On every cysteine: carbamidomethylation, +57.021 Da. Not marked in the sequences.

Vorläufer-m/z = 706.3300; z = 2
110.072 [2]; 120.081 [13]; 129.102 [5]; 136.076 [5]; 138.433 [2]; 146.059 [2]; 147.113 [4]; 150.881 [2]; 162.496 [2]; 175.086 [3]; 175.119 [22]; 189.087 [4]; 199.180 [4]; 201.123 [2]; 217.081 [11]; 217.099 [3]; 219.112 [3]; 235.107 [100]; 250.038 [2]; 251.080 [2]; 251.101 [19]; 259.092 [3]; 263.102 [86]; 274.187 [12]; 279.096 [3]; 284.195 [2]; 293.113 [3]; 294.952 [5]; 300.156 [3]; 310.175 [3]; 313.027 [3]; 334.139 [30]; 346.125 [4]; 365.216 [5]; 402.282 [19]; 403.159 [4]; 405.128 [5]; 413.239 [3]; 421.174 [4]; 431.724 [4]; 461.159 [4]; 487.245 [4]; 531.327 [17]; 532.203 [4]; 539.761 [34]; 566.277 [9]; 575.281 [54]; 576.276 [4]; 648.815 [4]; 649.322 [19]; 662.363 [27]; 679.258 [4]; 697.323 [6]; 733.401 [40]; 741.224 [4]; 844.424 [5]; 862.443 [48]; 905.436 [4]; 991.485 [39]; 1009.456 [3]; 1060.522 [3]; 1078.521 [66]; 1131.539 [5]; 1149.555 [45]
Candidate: DFASEEAMEKVR [0.99]
PTMs: none
Monoisotopic mass: 1410.6449 Da
Bonds covered: 11 of 11
From protein: Dynein axonemal intermediate chain 7 (DNAI7, Q6TDU7)
Observed mass: 1410.645 Da
Order taken from the database: none
Fragment assignments:
  120.081 imm. F
  175.119 y1
  189.087 SE-CO internal
  217.081 SE internal
  219.112 FA internal
  235.107 a2
  259.092 EE internal
  263.102 b2
  274.187 y2
  334.139 b3
  346.125 SEE internal
  402.282 y3
  403.159 b4-H2O
  421.174 b4
  431.724 y7++
  487.245 y8-H2O++
  531.327 y4
  532.203 b5-H2O
  539.761 y9++
  566.277 y10-H2O++
  575.281 y10++
  648.815 y11++
  662.363 y5
  679.258 b6
  697.323 parent-H2O++
  733.401 y6
  862.443 y7
  991.485 y8
  1078.521 y9
  1131.539 y10-H2O
  1149.555 y10

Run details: The sample was obtained from Homo sapiens. The digestion used trypsin. Precursor fragmentation: HCD.